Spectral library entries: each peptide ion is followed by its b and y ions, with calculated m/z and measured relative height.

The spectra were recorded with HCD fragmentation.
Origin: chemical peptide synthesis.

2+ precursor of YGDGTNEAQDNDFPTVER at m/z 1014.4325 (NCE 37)
175.119 441 y1
221.092 52 b2
304.162 182 y2
336.119 75 b3
403.230 86 y3
494.188 21 b5
504.278 93 y4
601.330 767 y5
737.274 37 b7
748.399 999 y6
863.426 101 y7
977.469 365 y8
1092.496 260 y9
1220.554 198 y10
1291.591 336 y11
1420.634 96 y12
1534.677 68 y13
1635.724 26 y14

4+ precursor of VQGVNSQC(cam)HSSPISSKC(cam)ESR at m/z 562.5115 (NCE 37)
175.119 64 y1
228.134 404 b2
262.151 297 y2
285.156 139 b3
340.163 84 y5^2
383.679 132 y6^2
391.194 123 y3
427.195 224 y7^2
532.264 279 y9^2
551.224 634 y4
575.780 75 y10^2
583.926 111 y15^3
619.296 134 y11^2
621.941 190 y16^3
654.963 61 y17^3
673.971 119 y18^3
679.319 309 y5
687.825 231 y12^2
766.351 334 y6
767.840 171 y13^2
831.870 55 y14^2
853.383 999 y7
875.386 155 y15^2
932.407 268 y16^2
966.467 136 y8
1063.520 441 y9
1150.552 230 y10
1237.584 230 y11

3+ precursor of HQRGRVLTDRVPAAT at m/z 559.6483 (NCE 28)
120.066 343 y1
191.103 116 y2
266.125 65 b2
318.178 376 b5^2
359.193 194 y4
367.712 102 b6^2
458.261 93 y5
532.291 999 b9^2
610.342 96 b10^2
614.362 422 y6
628.359 161 y12^2
659.876 70 b11^2
770.439 101 y14^2
779.440 78 b14^2
1042.589 110 y10

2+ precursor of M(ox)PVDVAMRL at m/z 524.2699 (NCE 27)
132.102 248 y1
245.095 262 b2
288.203 68 y2
344.164 280 b3
419.243 169 y3
450.752 307 y8^2
458.723 222 b8^2
459.191 45 b4
490.281 740 y4
558.259 44 b5
589.349 370 y5
704.376 999 y6
803.444 545 y7
900.497 369 y8

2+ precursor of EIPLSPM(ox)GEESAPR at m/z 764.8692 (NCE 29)
175.119 4 y1
243.134 60 b2
272.172 41 y2
340.187 33 b3
343.209 12 y3
430.241 35 y4
446.695 17 y8^2
453.271 12 b4
495.221 310 y9^2
538.737 196 y10^2
540.303 17 b5
559.283 33 y5
595.280 9 y11^2
643.806 999 y12^2
688.326 11 y6
700.348 15 y13^2
745.348 58 y7
892.383 29 y8
989.436 435 y9
1076.468 238 y10
1189.552 44 y11
1286.604 124 y12

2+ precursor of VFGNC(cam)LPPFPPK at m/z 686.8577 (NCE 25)
147.113 13 y1
244.166 60 y2
247.144 246 b2
304.166 60 b3
341.218 945 y3
418.208 77 b4
478.257 11 y8^2
488.287 8 y4
535.279 24 y9^2
563.789 59 y10^2
578.239 54 b5
585.340 54 y5
637.324 244 y11^2
682.392 999 y6
691.323 160 b6
788.376 12 b7
795.476 221 y7
955.507 160 y8
1032.497 330 b9
1069.550 66 y9
1126.571 621 y10
1129.550 14 b10
1273.640 13 y11

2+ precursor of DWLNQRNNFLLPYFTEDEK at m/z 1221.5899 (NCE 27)
276.155 179 y2
302.114 59 b2
391.182 71 y3
520.225 38 y4
621.273 177 y5
768.341 149 y6
1028.457 979 y8
1041.486 47 b8
1141.541 191 y9
1164.076 254 y18^2
1188.554 82 b9
1301.639 214 b10
1414.723 999 b11
1674.839 99 b13
1821.907 92 b14

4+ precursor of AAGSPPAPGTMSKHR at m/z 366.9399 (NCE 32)
143.081 167 b2
156.593 35 y2^2
175.119 489 y1
200.103 88 b3
264.156 37 y4^2
287.135 355 b4
305.161 155 y8^3
312.178 347 y2
329.676 99 y5^2
361.191 17 y10^3
380.200 134 y6^2
384.188 773 b5
393.541 62 y11^3
408.711 310 y7^2
440.273 161 y3
457.237 999 y8^2
465.238 10 y14^3
481.241 163 b6
492.756 106 y9^2
527.305 660 y4
541.282 66 y10^2
552.278 14 b7
589.809 76 y11^2
658.345 433 y5
759.393 257 y6
816.414 729 y7
913.467 253 y8
984.504 45 y9
1081.557 31 y10

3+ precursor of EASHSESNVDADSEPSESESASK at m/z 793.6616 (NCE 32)
147.113 21 y1
201.087 12 b2
234.145 73 y2
305.182 31 y3
392.214 131 y4
421.667 44 b8^2
425.178 50 b4
461.212 380 y9^2
471.202 27 b9^2
512.210 81 b5
521.257 47 y5
528.715 85 b10^2
564.234 25 b11^2
608.289 160 y6
621.747 15 b12^2
641.253 78 b6
665.263 13 b13^2
728.285 74 b7
737.331 87 y7
826.350 18 y16^2
842.328 267 b8
921.416 999 y9
941.396 178 b9
1050.459 56 y10
1056.423 121 b10
1127.460 62 b11
1137.491 73 y11
1242.487 59 b12
1252.518 48 y12
1323.555 26 y13
1329.519 15 b13
1438.582 18 y14
1458.562 48 b14

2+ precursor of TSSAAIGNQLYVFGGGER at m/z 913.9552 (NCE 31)
175.119 62 y1
189.087 32 b2
276.119 25 b3
347.156 66 b4
361.183 17 y3
418.193 293 b5
475.226 232 y5
531.277 68 b6
622.294 327 y6
721.363 266 y7
830.400 50 b9
884.426 376 y8
943.484 25 b10
997.510 239 y9
1125.569 157 y10
1239.612 161 y11
1296.633 999 y12
1409.706 314 b14
1409.717 314 y13
1480.754 109 y14

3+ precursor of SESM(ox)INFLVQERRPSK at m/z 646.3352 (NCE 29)
147.113 30 y1
217.082 395 b2
234.145 8 y2
304.114 73 b3
322.204 25 y5^2
331.198 9 y3
450.754 30 y7^2
451.149 49 b4
487.299 7 y4
500.288 42 y8^2
556.830 76 y9^2
564.233 7 b5
630.365 203 y10^2
643.400 36 y5
687.386 873 y11^2
743.928 887 y12^2
772.442 14 y6
817.446 225 y13^2
860.962 999 y14^2
925.483 16 y15^2

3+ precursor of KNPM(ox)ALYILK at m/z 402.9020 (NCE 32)
147.113 999 y1
244.120 238 b4^2
260.197 851 y2
340.198 298 b3
373.281 205 y3
487.233 317 b4
536.344 578 y4
558.270 544 b5
649.428 63 y5
720.465 94 y6

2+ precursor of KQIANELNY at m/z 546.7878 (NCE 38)
182.081 806 y1
257.161 162 b2
296.124 295 y2
342.687 54 b6^2
370.245 461 b3
409.208 22 y3
441.282 291 b4
555.325 307 b5
684.367 999 b6
797.452 196 b7
911.495 81 b8

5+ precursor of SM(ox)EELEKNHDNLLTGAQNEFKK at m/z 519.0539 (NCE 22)
147.113 34 y1
211.642 7 y3^2
235.075 54 b2
275.208 12 y2
307.831 6 y8^3
333.184 27 y5^2
341.514 71 y9^3
364.117 9 b3
372.166 9 b9^3
379.208 36 y10^3
397.214 16 y6^2
410.508 80 b10^3
422.276 41 y3
432.732 19 y7^2
448.523 119 b11^3
461.243 171 y8^2
486.217 191 b12^3
493.160 24 b4
493.260 43 y13^3
511.767 999 y9^2
523.912 52 b13^3
551.319 31 y4
557.595 44 b14^3
557.745 24 b9^2
568.309 289 y10^2
576.602 17 b15^3
600.281 44 b16^3
615.259 14 b10^2
619.659 15 y16^3
624.851 68 y11^2
665.362 70 y5
672.280 56 b11^2
681.872 52 y12^2
728.822 235 b12^2
785.364 39 b13^2
793.420 12 y6
864.399 46 b15^2
899.917 10 b16^2
921.479 8 y8